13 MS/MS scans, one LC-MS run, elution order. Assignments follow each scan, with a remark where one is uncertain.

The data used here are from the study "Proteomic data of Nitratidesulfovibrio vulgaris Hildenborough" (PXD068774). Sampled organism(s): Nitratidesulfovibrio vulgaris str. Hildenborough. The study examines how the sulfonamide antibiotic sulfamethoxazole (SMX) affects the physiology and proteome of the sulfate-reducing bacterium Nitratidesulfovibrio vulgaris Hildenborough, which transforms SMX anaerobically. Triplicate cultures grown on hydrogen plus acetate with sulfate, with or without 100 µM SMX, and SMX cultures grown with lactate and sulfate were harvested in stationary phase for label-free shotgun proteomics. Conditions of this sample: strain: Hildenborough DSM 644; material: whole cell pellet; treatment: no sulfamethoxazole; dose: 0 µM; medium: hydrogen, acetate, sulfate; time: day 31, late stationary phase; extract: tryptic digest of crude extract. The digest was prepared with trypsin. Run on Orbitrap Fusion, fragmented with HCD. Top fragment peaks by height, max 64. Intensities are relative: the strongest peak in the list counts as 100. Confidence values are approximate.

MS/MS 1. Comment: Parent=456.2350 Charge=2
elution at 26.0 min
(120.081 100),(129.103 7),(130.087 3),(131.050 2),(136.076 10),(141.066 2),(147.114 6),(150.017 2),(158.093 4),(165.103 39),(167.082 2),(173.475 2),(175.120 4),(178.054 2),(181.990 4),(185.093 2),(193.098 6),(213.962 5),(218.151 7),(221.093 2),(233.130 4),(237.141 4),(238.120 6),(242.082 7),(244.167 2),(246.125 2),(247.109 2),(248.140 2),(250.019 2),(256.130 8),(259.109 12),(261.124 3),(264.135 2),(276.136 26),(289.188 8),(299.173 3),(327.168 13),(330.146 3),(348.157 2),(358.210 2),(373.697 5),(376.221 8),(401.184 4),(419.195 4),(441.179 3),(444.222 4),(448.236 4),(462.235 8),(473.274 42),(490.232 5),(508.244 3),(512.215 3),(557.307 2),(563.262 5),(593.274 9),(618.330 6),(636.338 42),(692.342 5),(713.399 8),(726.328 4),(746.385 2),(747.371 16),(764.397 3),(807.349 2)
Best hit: FQYPSAAK
Match confidence: 99%
Molecular formula: C43H62N10O12
Monoisotopic mass: 910.4549 Da
Share of listed intensity explained: 69%
Cleavages seen: 7 of 7
Species: Nitratidesulfovibrio vulgaris
Order not shown by the fragments: none
Peak annotations: immonium F = 120.081, y1-H2O = 129.103, y1-NH3 = 130.087, immonium Y = 136.076, y1 = 147.114, internal-PS-H2O = 167.082, internal-PS = 185.093, y2 = 218.151, internal-YP-CO = 233.130, y5^2 = 237.141, internal-PSA-H2O = 238.120, a2 = 248.140, internal-PSA = 256.130, b2-NH3 = 259.109, internal-YP = 261.124, b2 = 276.136, y3 = 289.188, internal-PSAA = 327.168, internal-YPS-H2O = 330.146, internal-YPS = 348.157, y4-H2O = 358.210, y7-H2O^2 = 373.697, y4 = 376.221, internal-YPSA = 419.195, y5 = 473.274, y6-H2O = 618.330, y6 = 636.338, y7-H2O = 746.385, y7-NH3 = 747.371, y7 = 764.397

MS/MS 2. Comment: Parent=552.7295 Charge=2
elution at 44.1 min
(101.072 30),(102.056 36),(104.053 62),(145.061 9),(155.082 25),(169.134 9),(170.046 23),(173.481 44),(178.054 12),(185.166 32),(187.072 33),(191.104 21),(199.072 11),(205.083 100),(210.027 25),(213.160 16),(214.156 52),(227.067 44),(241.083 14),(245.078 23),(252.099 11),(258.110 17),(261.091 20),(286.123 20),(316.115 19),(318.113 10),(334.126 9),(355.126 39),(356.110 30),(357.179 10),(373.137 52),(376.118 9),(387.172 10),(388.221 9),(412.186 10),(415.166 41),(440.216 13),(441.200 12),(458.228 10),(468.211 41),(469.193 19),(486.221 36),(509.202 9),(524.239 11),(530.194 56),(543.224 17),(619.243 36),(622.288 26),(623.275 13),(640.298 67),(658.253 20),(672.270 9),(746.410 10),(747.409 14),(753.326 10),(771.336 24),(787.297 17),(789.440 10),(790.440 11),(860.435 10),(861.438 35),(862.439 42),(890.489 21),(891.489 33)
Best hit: QEDLPGMEDA
Match confidence: 99%
Molecular formula: C44H69N11O20S
Monoisotopic mass: 1103.4441 Da
Share of listed intensity explained: 62%
Cleavages seen: 6 of 9
Species: Nitratidesulfovibrio vulgaris
Order not shown by the fragments: Q1-E2, P5-G6, D9-A10
Peak annotations: a1 = 101.072, immonium E = 102.056, immonium M = 104.053, internal-PG = 155.082, y2-H2O = 187.072, y2 = 205.083, internal-ED-H2O = 227.067, b2-NH3 = 241.083, internal-ED = 245.078, b2 = 258.110, internal-ME = 261.091, internal-PGM = 286.123, y3-H2O = 316.115, internal-GME = 318.113, y3 = 334.126, b3-H2O = 355.126, b3-NH3 = 356.110, b3 = 373.137, internal-MED = 376.118, internal-PGME = 415.166, a4 = 458.228, b4-H2O = 468.211, b4-NH3 = 469.193, b4 = 486.221, internal-PGMED = 530.194, y6 = 619.243, b6-H2O = 622.288, b6-NH3 = 623.275, b6 = 640.298, b7-H2O = 753.326, b7 = 771.336

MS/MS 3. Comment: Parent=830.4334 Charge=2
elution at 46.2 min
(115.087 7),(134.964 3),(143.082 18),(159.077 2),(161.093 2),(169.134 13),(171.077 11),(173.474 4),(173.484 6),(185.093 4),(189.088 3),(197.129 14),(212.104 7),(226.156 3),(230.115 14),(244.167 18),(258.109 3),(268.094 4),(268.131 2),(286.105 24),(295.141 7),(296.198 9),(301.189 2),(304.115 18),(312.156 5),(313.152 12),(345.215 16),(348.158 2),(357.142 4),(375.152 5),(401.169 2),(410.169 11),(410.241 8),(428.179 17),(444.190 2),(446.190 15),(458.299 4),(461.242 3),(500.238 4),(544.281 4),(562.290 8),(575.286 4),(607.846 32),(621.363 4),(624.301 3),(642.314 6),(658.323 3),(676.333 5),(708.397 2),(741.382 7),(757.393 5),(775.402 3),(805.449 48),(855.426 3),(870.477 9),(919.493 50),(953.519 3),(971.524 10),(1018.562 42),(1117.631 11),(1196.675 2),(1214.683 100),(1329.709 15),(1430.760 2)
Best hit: AASTDPVVNPSYITPK
Match confidence: 99%
Molecular formula: C74H118N18O25
Monoisotopic mass: 1658.8516 Da
Share of listed intensity explained: 86%
Cleavages seen: 13 of 15
Species: Nitratidesulfovibrio vulgaris
Order not shown by the fragments: P15-K16
Peak annotations: a2 = 115.087, b2 = 143.082, internal-AS = 159.077, internal-ST-CO = 161.093, internal-PV-CO = 169.134, internal-ST-H2O = 171.077, internal-PS = 185.093, internal-ST = 189.088, internal-PV = 197.129, b3-H2O = 212.104, y2-H2O = 226.156, b3 = 230.115, y2 = 244.167, internal-STD-H2O = 286.105, internal-PVV = 296.198, internal-STD = 304.115, internal-DPV = 312.156, b4-H2O = 313.152, y3 = 345.215, internal-PSY = 348.158, internal-ASTD = 375.152, internal-STDP = 401.169, internal-PVVN = 410.241, b5-H2O = 428.179, b5 = 446.190, y4 = 458.299, internal-PSYI = 461.242, internal-PSYIT = 562.290, y11^2 = 607.846, y5 = 621.363, b7-H2O = 624.301, b7 = 642.314, y6 = 708.397, b8 = 741.382, y7 = 805.449, b9 = 855.426, y8 = 919.493, y9 = 1018.562, y10 = 1117.631, y11-H2O = 1196.675, y11 = 1214.683, y12 = 1329.709, y13 = 1430.760

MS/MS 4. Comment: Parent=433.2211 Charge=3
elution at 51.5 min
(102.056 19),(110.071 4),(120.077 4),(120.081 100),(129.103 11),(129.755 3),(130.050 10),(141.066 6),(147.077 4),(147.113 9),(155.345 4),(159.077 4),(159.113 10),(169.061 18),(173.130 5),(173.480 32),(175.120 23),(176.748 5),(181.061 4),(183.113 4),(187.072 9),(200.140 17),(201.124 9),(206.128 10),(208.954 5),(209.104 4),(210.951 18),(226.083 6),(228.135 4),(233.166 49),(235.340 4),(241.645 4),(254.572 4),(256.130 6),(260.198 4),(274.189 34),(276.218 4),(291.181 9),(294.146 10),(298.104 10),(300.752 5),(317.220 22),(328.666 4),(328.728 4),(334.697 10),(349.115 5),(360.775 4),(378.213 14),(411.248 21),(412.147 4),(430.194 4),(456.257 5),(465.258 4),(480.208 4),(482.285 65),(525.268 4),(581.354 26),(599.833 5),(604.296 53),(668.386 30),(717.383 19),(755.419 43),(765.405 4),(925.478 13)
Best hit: EGENISSVAHVR
Match confidence: 99%
Molecular formula: C53H88N18O20
Monoisotopic mass: 1296.6422 Da
Share of listed intensity explained: 47%
Cleavages seen: 8 of 11
Species: Nitratidesulfovibrio vulgaris
Order not shown by the fragments: E1-G2, E3-I5
Peak annotations: a1 = 102.056, immonium H = 110.071, a2 = 159.077, b2-H2O = 169.061, internal-IS-CO = 173.130, y1 = 175.120, internal-IS-H2O = 183.113, b2 = 187.072, internal-NI-CO = 200.140, internal-IS = 201.124, y3^2 = 206.128, internal-AH = 209.104, internal-NI = 228.135, y4^2 = 241.645, y2 = 274.189, y5^2 = 291.181, b3-H2O = 298.104, y6^2 = 334.697, y7^2 = 378.213, y3 = 411.248, b4-H2O = 412.147, y4-NH3 = 465.258, y4 = 482.285, y5 = 581.354, y6 = 668.386, y7 = 755.419

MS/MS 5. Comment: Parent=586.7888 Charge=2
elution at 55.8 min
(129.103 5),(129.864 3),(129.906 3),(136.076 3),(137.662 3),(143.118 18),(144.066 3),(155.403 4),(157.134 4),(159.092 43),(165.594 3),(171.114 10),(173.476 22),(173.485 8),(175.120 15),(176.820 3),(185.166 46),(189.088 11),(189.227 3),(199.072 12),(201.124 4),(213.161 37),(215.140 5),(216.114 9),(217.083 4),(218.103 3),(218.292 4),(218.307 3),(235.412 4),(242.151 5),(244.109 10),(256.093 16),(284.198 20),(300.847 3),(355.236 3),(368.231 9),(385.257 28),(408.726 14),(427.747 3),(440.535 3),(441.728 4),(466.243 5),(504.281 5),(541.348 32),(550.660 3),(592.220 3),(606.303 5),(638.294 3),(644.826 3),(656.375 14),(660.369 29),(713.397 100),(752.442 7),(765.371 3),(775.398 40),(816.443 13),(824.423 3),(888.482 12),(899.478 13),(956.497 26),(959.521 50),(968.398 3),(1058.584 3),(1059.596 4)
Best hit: DTGWGDGVPLR
Match confidence: 99%
Molecular formula: C51H77N15O17
Monoisotopic mass: 1171.5622 Da
Share of listed intensity explained: 43%
Cleavages seen: 7 of 10
Species: Nitratidesulfovibrio vulgaris
Order not shown by the fragments: D1-T2, G7-V8, P9-L10
Peak annotations: immonium W = 159.092, y1 = 175.120, a2 = 189.088, b2-H2O = 199.072, internal-GW-CO = 216.114, b2 = 217.083, internal-GW = 244.109, b3-H2O = 256.093, y3-NH3 = 368.231, y3 = 385.257, y8-NH3^2 = 441.728, y5 = 541.348, y6 = 656.375, y7 = 713.397, y8 = 899.478, y9 = 956.497
Likely co-fragmented peptide: IVAIDGVSIER (2+, m/z 586.34): b2 = 213.161, b3 = 284.198, y4 = 504.281, y6 = 660.369, y7 = 775.398, y8 = 888.482, y9 = 959.521, y10 = 1058.584

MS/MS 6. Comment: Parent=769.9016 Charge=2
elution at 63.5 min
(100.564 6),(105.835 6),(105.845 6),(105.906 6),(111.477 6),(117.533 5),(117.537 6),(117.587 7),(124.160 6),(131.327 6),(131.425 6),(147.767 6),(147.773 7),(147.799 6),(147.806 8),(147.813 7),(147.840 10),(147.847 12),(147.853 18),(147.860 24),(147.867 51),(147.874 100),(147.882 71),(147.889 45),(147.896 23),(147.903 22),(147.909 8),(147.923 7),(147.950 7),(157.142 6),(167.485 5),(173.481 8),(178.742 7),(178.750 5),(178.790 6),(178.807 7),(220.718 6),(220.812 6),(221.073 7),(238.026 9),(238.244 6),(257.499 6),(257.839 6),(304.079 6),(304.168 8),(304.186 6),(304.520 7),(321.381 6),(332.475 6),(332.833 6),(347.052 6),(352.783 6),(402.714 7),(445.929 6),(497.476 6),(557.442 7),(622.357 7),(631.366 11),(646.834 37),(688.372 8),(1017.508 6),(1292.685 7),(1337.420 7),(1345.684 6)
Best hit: FVPAAHEVLQQGDK
Match confidence: 60%
Peak annotations: y12^2 = 646.834, y6 = 688.372, y12 = 1292.685

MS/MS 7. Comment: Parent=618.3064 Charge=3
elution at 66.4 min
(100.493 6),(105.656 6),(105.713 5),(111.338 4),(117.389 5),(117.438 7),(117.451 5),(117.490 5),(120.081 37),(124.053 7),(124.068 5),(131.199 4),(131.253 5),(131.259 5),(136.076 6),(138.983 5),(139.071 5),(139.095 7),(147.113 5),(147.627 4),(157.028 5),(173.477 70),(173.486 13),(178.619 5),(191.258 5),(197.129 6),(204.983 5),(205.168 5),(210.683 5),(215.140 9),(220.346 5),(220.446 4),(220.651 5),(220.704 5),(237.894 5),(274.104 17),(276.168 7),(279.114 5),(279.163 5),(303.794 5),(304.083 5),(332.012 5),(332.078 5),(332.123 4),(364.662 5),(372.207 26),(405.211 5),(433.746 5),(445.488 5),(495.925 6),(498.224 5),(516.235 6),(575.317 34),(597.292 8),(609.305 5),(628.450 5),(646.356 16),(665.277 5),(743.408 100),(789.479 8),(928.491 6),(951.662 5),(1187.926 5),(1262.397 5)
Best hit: ELTGDVYFGQPAGIETR
Match confidence: 90%
Molecular formula: C82H125N21O28
Monoisotopic mass: 1851.9003 Da
Share of listed intensity explained: 46%
Cleavages seen: 7 of 16
Species: Nitratidesulfovibrio vulgaris
Order not shown by the fragments: E1-D5, V6-F8, G9-Q10, G13-I14, T16-R17
Peak annotations: immonium F = 120.081, immonium Y = 136.076, a2 = 215.140, internal-TGD = 274.104, y2 = 276.168, y7^2 = 372.207, y3 = 405.211, b5-H2O = 498.224, b5 = 516.235, y5 = 575.317, b6-H2O = 597.292, y6 = 646.356, y7 = 743.408, y9 = 928.491

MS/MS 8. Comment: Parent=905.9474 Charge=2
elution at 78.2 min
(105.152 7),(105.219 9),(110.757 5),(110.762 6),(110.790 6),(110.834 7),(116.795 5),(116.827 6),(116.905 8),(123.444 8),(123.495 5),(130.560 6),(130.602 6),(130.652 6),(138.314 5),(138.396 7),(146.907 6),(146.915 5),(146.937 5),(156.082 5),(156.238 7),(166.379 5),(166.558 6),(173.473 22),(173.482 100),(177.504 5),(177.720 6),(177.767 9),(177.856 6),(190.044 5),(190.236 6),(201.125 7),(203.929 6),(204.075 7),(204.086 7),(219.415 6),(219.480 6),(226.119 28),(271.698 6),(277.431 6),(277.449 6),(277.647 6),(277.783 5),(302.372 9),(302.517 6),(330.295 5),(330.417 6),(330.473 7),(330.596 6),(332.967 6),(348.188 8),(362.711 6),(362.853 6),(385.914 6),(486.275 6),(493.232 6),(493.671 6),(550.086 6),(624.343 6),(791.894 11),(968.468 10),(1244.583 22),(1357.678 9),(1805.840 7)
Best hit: DIPQLFESQEYINSK
Match confidence: 90%
Molecular formula: C81H123N19O28
Monoisotopic mass: 1809.8785 Da
Share of listed intensity explained: 13%
Cleavages seen: 6 of 14
Species: Nitratidesulfovibrio vulgaris
Order not shown by the fragments: D1-I2, P3-Q4, F6-E7, S8-E10, Y11-I12, N13-K15
Peak annotations: a2 = 201.125, y3 = 348.188, y5 = 624.343, y13^2 = 791.894, y8 = 968.468, y10 = 1244.583, y11 = 1357.678

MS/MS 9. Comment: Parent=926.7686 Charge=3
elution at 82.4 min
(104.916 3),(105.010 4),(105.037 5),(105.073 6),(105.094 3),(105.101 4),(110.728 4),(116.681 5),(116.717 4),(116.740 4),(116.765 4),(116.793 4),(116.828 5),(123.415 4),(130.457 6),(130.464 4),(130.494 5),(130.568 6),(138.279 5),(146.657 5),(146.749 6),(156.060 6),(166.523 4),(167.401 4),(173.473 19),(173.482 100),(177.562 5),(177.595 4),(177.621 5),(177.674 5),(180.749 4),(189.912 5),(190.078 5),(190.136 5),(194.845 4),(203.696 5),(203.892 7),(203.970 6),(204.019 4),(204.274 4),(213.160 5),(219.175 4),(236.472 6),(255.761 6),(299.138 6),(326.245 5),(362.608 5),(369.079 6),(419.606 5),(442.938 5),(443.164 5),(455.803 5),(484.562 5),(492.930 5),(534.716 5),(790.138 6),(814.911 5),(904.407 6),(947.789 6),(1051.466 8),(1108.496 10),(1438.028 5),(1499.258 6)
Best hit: VLLVDC(cam)DPQANSTSGLGFDQEDIER
Match confidence: 60%
Peak annotations: b2 = 213.160, b3 = 326.245, y7 = 904.407, y8 = 1051.466, y9 = 1108.496

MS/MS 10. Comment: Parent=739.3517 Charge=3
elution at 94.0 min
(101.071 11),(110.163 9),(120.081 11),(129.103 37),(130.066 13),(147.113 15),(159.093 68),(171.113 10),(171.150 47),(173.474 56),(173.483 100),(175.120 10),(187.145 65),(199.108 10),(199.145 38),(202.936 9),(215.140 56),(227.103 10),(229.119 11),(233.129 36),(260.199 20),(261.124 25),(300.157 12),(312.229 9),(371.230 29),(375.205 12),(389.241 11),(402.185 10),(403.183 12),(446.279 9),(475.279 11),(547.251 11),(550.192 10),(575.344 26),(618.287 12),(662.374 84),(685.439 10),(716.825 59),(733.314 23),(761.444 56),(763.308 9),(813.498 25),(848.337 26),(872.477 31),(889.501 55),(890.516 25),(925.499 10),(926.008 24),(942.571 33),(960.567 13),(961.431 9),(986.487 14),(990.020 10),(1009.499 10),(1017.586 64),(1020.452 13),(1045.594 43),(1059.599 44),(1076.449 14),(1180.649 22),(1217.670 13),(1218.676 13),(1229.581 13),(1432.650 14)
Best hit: ELMEKEPGLLDLDDAAGEDR
Match confidence: 90%
Molecular formula: C92H150N24O37S
Monoisotopic mass: 2215.0314 Da
Share of listed intensity explained: 11%
Cleavages seen: 7 of 19
Species: Nitratidesulfovibrio vulgaris
Order not shown by the fragments: E1-L10, A16-D19
Peak annotations: y1 = 175.120, a2 = 215.140, y5 = 547.251, y6 = 618.287, y7 = 733.314, y8 = 848.337, y9 = 961.431, b9-H2O = 1009.499, y10 = 1076.449

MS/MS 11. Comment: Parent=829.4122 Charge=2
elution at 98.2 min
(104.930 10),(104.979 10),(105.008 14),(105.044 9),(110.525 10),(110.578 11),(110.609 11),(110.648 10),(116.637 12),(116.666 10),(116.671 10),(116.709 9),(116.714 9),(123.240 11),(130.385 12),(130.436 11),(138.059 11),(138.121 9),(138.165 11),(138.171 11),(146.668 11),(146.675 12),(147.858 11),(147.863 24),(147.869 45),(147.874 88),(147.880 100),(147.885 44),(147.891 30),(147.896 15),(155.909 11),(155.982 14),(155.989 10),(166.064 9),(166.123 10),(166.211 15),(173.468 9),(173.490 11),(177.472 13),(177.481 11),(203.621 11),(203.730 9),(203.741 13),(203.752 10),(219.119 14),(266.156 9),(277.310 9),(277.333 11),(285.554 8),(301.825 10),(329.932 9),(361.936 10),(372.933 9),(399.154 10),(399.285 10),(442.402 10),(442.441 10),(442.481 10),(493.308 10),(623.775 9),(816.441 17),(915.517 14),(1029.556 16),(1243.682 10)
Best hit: SDPDTLNVLDNWIR
Match confidence: 90%
Molecular formula: C72H112N20O25
Monoisotopic mass: 1656.8107 Da
Share of listed intensity explained: 6%
Cleavages seen: 4 of 13
Species: Nitratidesulfovibrio vulgaris
Order not shown by the fragments: S1-D4, T5-L6, L9-R14
Peak annotations: y6 = 816.441, y7 = 915.517, y8 = 1029.556, y10 = 1243.682

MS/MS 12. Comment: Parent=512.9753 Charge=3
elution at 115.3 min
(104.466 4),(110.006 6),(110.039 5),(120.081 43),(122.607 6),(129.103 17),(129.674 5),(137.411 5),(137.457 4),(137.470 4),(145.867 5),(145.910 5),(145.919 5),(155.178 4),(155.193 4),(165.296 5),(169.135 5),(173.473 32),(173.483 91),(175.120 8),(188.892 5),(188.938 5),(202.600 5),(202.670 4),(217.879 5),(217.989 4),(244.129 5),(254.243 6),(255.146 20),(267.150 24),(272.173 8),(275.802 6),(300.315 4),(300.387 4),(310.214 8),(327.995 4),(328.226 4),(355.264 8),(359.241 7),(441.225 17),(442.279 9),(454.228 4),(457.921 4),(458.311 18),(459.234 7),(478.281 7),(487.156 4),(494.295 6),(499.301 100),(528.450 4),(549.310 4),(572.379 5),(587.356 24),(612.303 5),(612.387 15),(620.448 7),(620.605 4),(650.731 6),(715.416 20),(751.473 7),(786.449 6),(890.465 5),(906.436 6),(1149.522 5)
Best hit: KIPVLAEAQEVIAR
Match confidence: 90%
Molecular formula: C69H121N19O20
Monoisotopic mass: 1535.9035 Da
Share of listed intensity explained: 13%
Cleavages seen: 6 of 13
Species: Nitratidesulfovibrio vulgaris
Order not shown by the fragments: K1-E7, I12-A13
Peak annotations: y1 = 175.120, y3 = 359.241, y4 = 458.311, y5 = 587.356, y6 = 715.416, b7 = 751.473, y7 = 786.449

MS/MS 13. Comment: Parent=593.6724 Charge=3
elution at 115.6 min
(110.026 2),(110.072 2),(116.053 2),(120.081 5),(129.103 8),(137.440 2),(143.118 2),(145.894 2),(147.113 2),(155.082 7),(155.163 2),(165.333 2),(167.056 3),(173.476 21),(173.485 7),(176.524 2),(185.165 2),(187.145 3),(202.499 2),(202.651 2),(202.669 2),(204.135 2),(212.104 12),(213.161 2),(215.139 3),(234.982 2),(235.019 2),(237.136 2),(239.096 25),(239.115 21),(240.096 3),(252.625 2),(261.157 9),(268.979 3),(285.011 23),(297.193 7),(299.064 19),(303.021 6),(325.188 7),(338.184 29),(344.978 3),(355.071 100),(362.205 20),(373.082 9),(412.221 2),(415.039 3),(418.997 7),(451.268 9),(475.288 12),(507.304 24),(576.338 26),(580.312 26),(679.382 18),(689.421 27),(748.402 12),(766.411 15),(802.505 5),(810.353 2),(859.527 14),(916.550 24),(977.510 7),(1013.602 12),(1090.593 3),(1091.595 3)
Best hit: THVIEVSPGGLLTITGGK
Match confidence: 99%
Molecular formula: C79H135N21O25
Monoisotopic mass: 1777.9938 Da
Share of listed intensity explained: 57%
Cleavages seen: 16 of 17
Species: Nitratidesulfovibrio vulgaris
Order not shown by the fragments: T1-H2
Peak annotations: immonium H = 110.072, y1-H2O = 129.103, y1 = 147.113, internal-PG = 155.082, internal-VI-CO = 185.165, internal-LT-CO = 187.145, y2 = 204.135, internal-PGG = 212.104, internal-VI = 213.161, internal-LT = 215.139, internal-HV = 237.136, b2 = 239.115, y3 = 261.157, internal-PGGL = 325.188, b3 = 338.184, y4 = 362.205, b4 = 451.268, y5 = 475.288, y11^2 = 507.304, y6 = 576.338, b5 = 580.312, b6 = 679.382, y7 = 689.421, b7-H2O = 748.402, b7 = 766.411, y8 = 802.505, y9 = 859.527, y10 = 916.550, b10 = 977.510, y11 = 1013.602, b11 = 1090.593, b11 13C = 1091.595